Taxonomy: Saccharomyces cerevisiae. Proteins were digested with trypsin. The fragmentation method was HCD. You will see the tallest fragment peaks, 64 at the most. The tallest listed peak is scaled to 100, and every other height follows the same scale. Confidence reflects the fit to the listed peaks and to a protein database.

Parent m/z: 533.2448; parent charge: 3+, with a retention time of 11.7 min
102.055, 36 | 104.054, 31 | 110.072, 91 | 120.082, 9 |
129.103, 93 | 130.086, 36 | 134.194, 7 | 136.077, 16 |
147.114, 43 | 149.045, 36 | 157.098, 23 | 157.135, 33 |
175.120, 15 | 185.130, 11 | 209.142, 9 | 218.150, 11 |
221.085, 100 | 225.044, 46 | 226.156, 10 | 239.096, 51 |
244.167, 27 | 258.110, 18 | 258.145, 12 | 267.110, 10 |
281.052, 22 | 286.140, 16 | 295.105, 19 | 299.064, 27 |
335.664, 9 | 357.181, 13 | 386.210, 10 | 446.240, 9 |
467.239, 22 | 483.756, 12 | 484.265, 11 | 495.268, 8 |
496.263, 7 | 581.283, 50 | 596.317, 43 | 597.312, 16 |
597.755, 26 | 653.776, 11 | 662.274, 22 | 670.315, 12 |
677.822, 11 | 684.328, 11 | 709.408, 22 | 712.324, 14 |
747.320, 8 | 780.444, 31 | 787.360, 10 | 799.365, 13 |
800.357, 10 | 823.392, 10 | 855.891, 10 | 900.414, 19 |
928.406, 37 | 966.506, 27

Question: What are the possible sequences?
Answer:
* RYFNMSEHEEQK, 99%

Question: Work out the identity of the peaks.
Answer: 102.055 is immonium E; 104.054 is immonium M; 110.072 is immonium H; 120.082 is immonium F; 129.103 is y1-H2O; 130.086 is y1-NH3; 136.077 is immonium Y; 147.114 is y1; 258.145 is y2-NH3; 335.664 is y5^2+; 386.210 is y3-H2O; 467.239 is b3; 581.283 is b4; 597.755 is b9^2+; 662.274 is b10^2+; 670.315 is y5; 684.328 is a5; 712.324 is b5; 799.365 is b6; 928.406 is b7

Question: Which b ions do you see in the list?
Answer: b3, b4, b5, b6, b7, b9 and b10.